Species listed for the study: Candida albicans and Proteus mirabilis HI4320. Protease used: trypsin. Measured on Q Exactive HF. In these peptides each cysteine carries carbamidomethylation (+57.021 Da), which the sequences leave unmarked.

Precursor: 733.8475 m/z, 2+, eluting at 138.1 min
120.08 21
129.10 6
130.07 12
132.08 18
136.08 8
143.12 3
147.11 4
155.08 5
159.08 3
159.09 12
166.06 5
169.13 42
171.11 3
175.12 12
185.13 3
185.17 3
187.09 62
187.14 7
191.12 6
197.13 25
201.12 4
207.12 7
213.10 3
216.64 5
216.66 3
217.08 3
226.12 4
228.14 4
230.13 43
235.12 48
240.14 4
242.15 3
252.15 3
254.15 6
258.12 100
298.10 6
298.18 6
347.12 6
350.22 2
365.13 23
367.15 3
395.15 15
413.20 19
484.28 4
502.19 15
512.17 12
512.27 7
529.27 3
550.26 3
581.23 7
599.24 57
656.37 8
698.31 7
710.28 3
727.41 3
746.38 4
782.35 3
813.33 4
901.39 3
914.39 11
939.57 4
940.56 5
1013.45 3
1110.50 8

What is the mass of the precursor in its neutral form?
Multiplying (m/z − 1.00728) by 2 gives a neutral mass of 1465.680 Da.

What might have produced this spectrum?
AWVPVTDVPHCW - 99%

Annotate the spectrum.
258.12 b2; 187.09 y1-18; 599.24 y4; 230.13 a2; 365.13 y2; 413.20 int(PVTD); 502.19 y3; 395.15 int(PHC); 159.09 imm(W); 914.39 y7; 1110.50 y9; 512.27 int(PVTDV); 581.23 y4-18; 698.31 y5; 347.12 y2-18; 298.18 int(PVT); 813.33 y6; 1013.45 y8

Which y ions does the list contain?
y2, y3, y4, y5, y6, y7, y8 and y9.

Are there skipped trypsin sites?
Missed cleavages: none.